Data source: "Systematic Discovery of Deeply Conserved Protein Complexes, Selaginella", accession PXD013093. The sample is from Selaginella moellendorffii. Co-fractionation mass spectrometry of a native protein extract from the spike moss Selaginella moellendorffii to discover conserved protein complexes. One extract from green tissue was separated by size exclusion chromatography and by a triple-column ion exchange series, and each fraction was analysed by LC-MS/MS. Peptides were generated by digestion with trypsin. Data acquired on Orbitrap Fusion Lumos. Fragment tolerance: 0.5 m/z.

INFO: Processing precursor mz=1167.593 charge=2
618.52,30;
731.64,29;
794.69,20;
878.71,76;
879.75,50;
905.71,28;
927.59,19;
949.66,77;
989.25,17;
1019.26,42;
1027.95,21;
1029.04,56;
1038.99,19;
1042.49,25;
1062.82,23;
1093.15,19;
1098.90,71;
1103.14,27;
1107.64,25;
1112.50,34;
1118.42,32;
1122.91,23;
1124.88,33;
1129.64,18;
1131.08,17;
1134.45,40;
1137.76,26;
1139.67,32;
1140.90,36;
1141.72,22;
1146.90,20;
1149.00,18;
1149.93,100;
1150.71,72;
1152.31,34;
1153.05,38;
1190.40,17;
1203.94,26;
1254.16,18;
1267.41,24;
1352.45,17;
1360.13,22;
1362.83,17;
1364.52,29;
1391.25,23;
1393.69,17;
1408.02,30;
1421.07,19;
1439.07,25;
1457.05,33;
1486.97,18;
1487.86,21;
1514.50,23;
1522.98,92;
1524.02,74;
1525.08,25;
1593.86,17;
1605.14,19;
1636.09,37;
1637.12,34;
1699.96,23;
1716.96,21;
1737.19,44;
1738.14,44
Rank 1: AQVEGLTIDEESLAFLGEVGEK
Match probability: 90%
Alternatives: none in contention
Formula: C102H164N24O38 | Share of listed intensity explained: 42% | Bonds covered: 10 of 21 | Protein's organism: Selaginella moellendorffii | Precursor neutral mass: 2333.171 Da | Residues whose order the peaks leave open: A1-L6, G17-K22
What each peak is: y(6) 618.52 | y(7) 731.64 | b(8)-H2O 794.69 | y(8) 878.71 | y(8)+i 879.75 | b(9) 927.59 | y(9) 949.66 | y(10) 1062.82 | y(11) 1149.93 | y(13) 1408.02 | b(14)-H2O 1439.07 | b(14) 1457.05 | y(14) 1522.98 | y(14)+i 1524.02 | y(15) 1636.09 | y(15)+i 1637.12 | b(16)-NH3 1699.96 | b(16) 1716.96 | y(16) 1737.19 | y(16)+i 1738.14